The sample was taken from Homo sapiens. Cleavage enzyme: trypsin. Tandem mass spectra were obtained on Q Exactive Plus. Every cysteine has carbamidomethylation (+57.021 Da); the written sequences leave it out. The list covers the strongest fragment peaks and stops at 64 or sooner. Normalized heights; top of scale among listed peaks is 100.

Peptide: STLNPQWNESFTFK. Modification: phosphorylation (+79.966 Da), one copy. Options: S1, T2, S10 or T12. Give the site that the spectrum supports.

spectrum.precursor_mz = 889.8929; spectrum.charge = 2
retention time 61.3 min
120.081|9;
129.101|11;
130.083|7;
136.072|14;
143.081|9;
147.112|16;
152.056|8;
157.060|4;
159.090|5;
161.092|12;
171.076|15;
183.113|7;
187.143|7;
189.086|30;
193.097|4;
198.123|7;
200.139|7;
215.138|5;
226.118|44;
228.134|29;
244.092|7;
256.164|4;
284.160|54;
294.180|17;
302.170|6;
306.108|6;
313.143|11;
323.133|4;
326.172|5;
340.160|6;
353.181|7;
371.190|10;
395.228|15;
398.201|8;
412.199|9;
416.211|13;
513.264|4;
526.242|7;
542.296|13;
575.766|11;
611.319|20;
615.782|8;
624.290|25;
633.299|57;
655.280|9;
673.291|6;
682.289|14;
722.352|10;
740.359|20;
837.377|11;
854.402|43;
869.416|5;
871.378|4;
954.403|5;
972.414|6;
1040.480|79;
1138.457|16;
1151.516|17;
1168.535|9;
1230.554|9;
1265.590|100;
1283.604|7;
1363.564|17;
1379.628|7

When tested against y(3) at 395.228 and y(4) at 542.296, the placement at S10 holds and the placement at T12 does not. ion(s): b(2) at 189.086, y(8) at 1138.457 and y(10) at 1363.564 | fits: S10 | does not fit: T2. Judged by b(2) at 189.086, y(8) at 1138.457 and y(10) at 1363.564, the fit is to S10 and not to S1. The modification resides on S10; written in full, STLNPQWNES[Phospho]FTFK.

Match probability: 99%
Ion assignments:
ion	m/z
y(1)	147.112
y(2)	294.180
y(3)	395.228
y(4)	542.296
y(8)	1138.457
y(10)	1363.564
y(10)(2+)	682.289
b(2)	189.086
b(3)	302.170
b(4)	416.211
b(5)	513.264
y(1)-18	129.101
y(5)-98	611.319
y(6)-98	740.359
y(7)-98	854.402
y(8)-98	1040.480
y(9)-98	1168.535
y(10)-98	1265.590
y(10)-98(2+)	633.299
y(11)-98	1379.628
y(13)-18(2+)	837.377
b(2)-18	171.076
b(3)-18	284.160
b(4)-18	398.201
a(2)	161.092
int. TL-28	187.143
int. PQ-28	198.123
int. LN-28	200.139
int. TL	215.138
int. PQ	226.118
int. LN	228.134
int. NE	244.092
int. NPQ	340.160
int. PQW	412.199
int. NPQW	526.242
int. PQWNE	655.280
Imm-F	120.081
Imm-W	159.090